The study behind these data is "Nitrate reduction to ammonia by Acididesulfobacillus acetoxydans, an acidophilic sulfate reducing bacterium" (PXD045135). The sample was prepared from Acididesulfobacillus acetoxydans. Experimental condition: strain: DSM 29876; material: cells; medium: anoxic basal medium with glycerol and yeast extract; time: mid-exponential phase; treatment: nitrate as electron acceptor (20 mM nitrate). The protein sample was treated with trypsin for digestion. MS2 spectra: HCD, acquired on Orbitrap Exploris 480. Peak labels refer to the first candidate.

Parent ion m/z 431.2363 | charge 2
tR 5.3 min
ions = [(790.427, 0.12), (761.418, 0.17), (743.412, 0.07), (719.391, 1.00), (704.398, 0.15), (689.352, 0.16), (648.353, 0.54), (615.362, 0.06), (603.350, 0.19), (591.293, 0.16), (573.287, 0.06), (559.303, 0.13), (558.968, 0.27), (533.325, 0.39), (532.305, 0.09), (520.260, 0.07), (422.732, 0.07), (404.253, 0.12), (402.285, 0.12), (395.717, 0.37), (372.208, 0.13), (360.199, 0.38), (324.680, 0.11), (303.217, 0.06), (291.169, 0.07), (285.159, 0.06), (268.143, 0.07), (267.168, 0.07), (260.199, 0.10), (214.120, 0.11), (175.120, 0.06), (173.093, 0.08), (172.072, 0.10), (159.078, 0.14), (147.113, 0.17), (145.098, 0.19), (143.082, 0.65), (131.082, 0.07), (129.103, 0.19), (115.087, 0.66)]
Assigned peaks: 147.113 [y1 +K]; 303.217 [y2 +R]; 402.285 [y3 +V]; 533.325 [y4 +M]; 267.168 [y4^2]; 648.353 [y5 +D]; 324.680 [y5^2]; 719.391 [y6 +A]; 360.199 [y6^2]; 790.427 [y7 +A]; 395.717 [y7^2]; 143.082 [b2 +AA]; 214.120 [b3 +A]; 129.103 [y1-18]; 115.087 [a2]
Plausible peptides:
* AAADMVRK (0.99)
Theoretical neutral mass: 860.4538 Da
Explained intensity: 64%
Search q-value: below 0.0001
Protein: Glutaredoxin (DEACI_2470, A0A8S0WZ48)
Residues: 39-46
Taxon: Acididesulfobacillus acetoxydans
Order not fixed by the main ion series: none